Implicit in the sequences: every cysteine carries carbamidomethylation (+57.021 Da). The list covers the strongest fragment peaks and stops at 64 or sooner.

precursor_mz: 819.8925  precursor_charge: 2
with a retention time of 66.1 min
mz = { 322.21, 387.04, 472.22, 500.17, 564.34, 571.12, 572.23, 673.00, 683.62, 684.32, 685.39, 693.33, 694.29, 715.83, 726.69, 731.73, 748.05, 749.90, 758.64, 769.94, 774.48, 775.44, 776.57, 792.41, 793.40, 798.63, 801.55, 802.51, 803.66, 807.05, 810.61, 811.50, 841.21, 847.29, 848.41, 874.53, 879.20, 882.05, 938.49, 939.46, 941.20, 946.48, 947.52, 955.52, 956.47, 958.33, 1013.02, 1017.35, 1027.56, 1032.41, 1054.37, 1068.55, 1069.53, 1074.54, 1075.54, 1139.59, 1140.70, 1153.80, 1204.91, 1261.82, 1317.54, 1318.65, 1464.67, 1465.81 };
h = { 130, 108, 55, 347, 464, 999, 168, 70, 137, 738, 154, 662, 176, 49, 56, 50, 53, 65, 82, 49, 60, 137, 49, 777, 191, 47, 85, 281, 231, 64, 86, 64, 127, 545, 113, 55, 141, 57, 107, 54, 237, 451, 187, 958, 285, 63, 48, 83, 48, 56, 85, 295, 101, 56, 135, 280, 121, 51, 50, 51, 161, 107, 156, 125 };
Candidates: {"(fo)-DENLALYVENQFR": "90%"}
Modifications: formylation on the N-terminus
Mass error: +1.2 ppm
Share of listed intensity explained: 78%
Cleavages seen: 9 of 12
Protein match: Transferrin receptor protein 1 (TFRC, P02786)
Peak labels: b5 = 571.12, y7 = 955.52, y6 = 792.41, b6 = 684.32, y5 = 693.33, b7 = 847.29, y4 = 564.34, b8 = 946.48, b4 = 500.17, y8 = 1068.55, y7 13C = 956.47, y9 = 1139.59, y6 13C = 793.40, b8 13C = 947.52, y5 13C = 694.29, b5 13C = 572.23, b11 = 1317.54, b12 = 1464.67, b6 13C = 685.39, y6-17 = 775.44, b9 = 1075.54, y2 = 322.21, b12 13C = 1465.81, y9 13C = 1140.70, b7 13C = 848.41, b3 = 387.04, y7-17 = 938.49, b11 13C = 1318.65, y8 13C = 1069.53, y6-18 = 774.48, a4 = 472.22, y7-17 13C = 939.46, y6-17 13C = 776.57

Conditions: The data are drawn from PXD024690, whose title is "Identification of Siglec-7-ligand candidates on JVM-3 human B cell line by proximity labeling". The material is from Homo sapiens. Sample details: strain: JVM-3; material: cells; treatment: Siglec-7-Fc bait; extract: streptavidin pull-down of proximity-biotinylated proteins. Protein cleavage by trypsin. Instrument used: LTQ Orbitrap Elite. Fragmentation used: CID. Fragment masses are of low resolution, good to about 0.5 m/z.